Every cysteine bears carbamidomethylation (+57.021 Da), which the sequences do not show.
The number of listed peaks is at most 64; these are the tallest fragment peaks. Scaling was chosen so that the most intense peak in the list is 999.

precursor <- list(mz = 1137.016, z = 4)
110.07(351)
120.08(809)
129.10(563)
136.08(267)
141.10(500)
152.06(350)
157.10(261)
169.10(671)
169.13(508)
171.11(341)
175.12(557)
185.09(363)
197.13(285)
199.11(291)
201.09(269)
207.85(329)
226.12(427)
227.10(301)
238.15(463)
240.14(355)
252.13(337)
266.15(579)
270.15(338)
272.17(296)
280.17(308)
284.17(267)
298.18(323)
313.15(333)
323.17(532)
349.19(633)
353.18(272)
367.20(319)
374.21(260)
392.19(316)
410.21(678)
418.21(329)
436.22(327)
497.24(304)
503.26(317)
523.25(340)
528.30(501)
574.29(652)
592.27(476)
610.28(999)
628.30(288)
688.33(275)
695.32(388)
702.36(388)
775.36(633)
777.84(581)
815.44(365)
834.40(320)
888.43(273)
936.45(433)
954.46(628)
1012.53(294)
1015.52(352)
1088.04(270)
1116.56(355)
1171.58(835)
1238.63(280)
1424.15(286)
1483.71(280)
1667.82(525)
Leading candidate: unknown

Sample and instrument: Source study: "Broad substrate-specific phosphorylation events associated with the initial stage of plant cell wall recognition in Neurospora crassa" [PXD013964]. The sample derives from Neurospora crassa. The sample: strain: FGSC 2489; genotype: wild type; medium: Vogel's salts, pre-grown on 2% sucrose; treatment: cellobiose; dose: 0.5%; time: 2 minute; extract: IMAC phosphopeptide enrichment. Digest: trypsin. The instrument used was Q Exactive.